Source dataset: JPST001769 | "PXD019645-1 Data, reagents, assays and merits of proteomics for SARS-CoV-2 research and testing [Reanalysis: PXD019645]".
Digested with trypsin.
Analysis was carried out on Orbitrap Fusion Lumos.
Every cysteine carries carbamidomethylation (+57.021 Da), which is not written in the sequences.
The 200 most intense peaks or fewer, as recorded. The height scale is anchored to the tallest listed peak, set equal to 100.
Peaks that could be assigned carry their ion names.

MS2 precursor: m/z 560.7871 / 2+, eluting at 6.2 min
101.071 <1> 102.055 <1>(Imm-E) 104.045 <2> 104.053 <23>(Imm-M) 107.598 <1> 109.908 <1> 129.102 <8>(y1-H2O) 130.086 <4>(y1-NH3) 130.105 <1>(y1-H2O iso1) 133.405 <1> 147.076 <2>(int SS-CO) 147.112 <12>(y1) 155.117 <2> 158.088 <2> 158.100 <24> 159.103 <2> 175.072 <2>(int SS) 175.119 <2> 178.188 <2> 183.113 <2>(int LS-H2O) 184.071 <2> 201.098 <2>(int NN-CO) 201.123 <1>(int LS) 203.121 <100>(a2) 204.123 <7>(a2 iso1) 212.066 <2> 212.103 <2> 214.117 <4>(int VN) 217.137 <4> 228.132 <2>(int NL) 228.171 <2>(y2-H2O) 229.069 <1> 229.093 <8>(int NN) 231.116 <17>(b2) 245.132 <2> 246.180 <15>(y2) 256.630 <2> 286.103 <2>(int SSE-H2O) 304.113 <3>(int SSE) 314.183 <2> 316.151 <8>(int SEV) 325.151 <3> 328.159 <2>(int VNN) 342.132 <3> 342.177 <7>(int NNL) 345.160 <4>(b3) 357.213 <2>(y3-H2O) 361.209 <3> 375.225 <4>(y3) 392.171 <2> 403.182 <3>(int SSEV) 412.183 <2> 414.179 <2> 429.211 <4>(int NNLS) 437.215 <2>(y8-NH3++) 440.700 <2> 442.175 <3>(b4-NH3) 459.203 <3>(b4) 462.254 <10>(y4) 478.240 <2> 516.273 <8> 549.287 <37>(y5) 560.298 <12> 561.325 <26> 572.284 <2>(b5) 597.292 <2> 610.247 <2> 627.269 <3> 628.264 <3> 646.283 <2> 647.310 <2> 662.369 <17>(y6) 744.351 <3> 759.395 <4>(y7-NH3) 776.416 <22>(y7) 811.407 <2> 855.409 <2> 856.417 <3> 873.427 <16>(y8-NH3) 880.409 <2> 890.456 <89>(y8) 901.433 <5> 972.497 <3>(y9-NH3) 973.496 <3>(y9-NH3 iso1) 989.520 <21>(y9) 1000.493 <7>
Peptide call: MVNNLSSEVK, secure
Chemical formula: C46H81N13O17S | Calculated monoisotopic mass: 1119.5594 Da | Precursor mass error: +0.2 ppm | Matched intensity: 76% | Bond coverage: 9 of 9 | Precursor neutral mass: 1119.560 Da